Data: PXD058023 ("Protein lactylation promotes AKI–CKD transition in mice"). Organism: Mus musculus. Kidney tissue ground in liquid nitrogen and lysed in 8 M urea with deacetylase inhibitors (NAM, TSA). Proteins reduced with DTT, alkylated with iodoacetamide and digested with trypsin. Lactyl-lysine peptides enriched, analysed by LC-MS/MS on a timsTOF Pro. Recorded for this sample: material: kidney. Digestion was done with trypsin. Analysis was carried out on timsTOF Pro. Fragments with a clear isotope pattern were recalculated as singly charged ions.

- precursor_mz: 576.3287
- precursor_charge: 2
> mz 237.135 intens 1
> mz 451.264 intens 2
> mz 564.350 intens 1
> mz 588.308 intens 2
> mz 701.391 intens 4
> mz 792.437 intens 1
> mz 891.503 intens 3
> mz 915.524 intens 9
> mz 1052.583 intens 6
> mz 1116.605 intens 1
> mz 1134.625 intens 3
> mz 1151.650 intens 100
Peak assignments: 588.308 -> y5; 701.391 -> y6; 915.524 -> y7; 1052.583 -> y8; 237.135 -> b2; 451.264 -> b3; 564.350 -> b4; 792.437 -> b6; 891.503 -> b7; 1151.650 -> p
Proposed peptide: VHK[hydroxyisobutyryl]INNVNK
Probability correct: 90%
Alternative assignments: none
Modified residues: hydroxyisobutyrylation on K3
Chemical formula: C50H86N16O15
Theoretical neutral mass: 1150.6459 Da
Precursor error: -2.6 ppm
Share of listed intensity explained: 97%
Cleavages seen: 6 of 8
Precursor neutral mass: 1150.643 Da
Residues the ladder does not order: N8-K9